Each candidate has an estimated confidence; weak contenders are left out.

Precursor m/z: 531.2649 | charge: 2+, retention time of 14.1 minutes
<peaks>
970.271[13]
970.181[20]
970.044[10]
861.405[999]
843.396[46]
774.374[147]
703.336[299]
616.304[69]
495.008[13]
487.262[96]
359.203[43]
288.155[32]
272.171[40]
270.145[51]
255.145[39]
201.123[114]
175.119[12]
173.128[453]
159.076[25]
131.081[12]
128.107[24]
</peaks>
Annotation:
- y8, 861.405
- a2, 173.128
- y7, 774.374
- b2, 201.123
- y4, 487.262
- y5, 616.304
- b3-H2O, 270.145
- y8-H2O, 843.396
- y3, 359.203
- y2, 272.171
- y2-NH3, 255.145
- b3, 288.155
- int(SA), 159.076
- y1, 175.119
- int(SA-CO), 131.081
Putative peptide: SISASEQSPR, confident, 99%
Modifications: none
Chemical formula: C42H72N14O18
Calculated monoisotopic mass: 1060.5149 Da
Precursor error: +0.3 ppm
Explained intensity: 85%
Bonds covered: 7 of 9
Taxon: Spironucleus salmonicida
Measured neutral mass: 1060.515 Da
Order not shown by the fragments: S1-I2, A4-S5

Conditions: The material is from Spironucleus salmonicida. Recorded for this sample: extract: native anti-HA co-immunoprecipitation eluate. Proteolysis: trypsin. Instrument: Orbitrap Fusion Lumos.